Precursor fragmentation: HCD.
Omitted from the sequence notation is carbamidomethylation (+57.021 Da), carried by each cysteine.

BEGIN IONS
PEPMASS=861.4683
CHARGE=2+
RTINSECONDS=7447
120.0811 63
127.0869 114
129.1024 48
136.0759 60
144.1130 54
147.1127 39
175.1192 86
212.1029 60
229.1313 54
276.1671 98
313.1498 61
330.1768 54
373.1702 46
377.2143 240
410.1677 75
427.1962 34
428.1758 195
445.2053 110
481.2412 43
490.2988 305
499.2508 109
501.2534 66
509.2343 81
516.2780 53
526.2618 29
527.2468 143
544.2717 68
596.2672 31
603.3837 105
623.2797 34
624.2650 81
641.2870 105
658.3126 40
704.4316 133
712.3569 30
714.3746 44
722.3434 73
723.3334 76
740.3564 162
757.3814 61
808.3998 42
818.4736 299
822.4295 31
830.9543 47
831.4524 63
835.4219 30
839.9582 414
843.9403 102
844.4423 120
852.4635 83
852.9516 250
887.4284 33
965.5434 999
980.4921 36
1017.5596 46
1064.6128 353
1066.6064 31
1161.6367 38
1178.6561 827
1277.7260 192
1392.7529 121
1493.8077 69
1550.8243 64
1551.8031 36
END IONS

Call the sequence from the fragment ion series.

From precursor m/z 861.4683 and charge 2+, the neutral mass comes to 1720.922 Da.

y ladder as read from the C-terminus, with water plus a proton (19.018) as the base:
y1 175.1192: +156.1014 = R
y2 276.1671: +101.0479 = T
y3 377.2143: +101.0472 = T
y4 490.2988: +113.0845 = L/I
y5 603.3837: +113.0849 = L/I
y6 704.4316: +101.0479 = T
y7 818.4736: +114.0420 = N
y8 965.5434: +147.0698 = F
y9 1064.6128: +99.0694 = V
y10 1178.6561: +114.0433 = N
y11 1277.7260: +99.0699 = V
y12 1392.7529: +115.0269 = D
y13 1493.8077: +101.0548 = T
y14 1550.8243: +57.0166 = G
From the last y ion to the whole peptide (MH+): 171.11 = K with the terminal +43.01

b ladder, read from the N-terminal end, beginning with a proton (1.007):
b2 229.1313: +228.1240 = possibly D + L/I, or E + V
b3 330.1768: +101.0455 = T
b4 445.2053: +115.0285 = D
b5 544.2717: +99.0664 = V
b6 658.3126: +114.0409 = N
b7 757.3814: +99.0688 = V

So the match is [Carbamyl]-KGTDVNVFNTILTTR, and its mass works out to 1720.911 Da. The steps do not tell L from I, so the letters chosen there are not shown by the ladders.

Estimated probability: 99%
Interpreted peaks: 120.0811 -> F immonium | 144.1130 -> a1 | 175.1192 -> y1 | 212.1029 -> b2-NH3 | 229.1313 -> b2 | 276.1671 -> y2 | 313.1498 -> b3-NH3 | 330.1768 -> b3 | 373.1702 -> int GTDV | 377.2143 -> y3 | 427.1962 -> b4-H2O | 428.1758 -> b4-NH3 | 445.2053 -> b4 | 490.2988 -> y4 | 516.2780 -> a5 | 526.2618 -> b5-H2O | 527.2468 -> b5-NH3 | 544.2717 -> b5 | 603.3837 -> y5 | 641.2870 -> b6-NH3 | 658.3126 -> b6 | 704.4316 -> y6 | 740.3564 -> b7-NH3 | 757.3814 -> b7 | 818.4736 -> y7 | 852.4635 -> parent-H2O(2+) | 852.9516 -> parent-NH3(2+) | 887.4284 -> b8-NH3 | 965.5434 -> y8 | 1064.6128 -> y9 | 1161.6367 -> y10-NH3 | 1178.6561 -> y10 | 1277.7260 -> y11 | 1392.7529 -> y12 | 1493.8077 -> y13 | 1550.8243 -> y14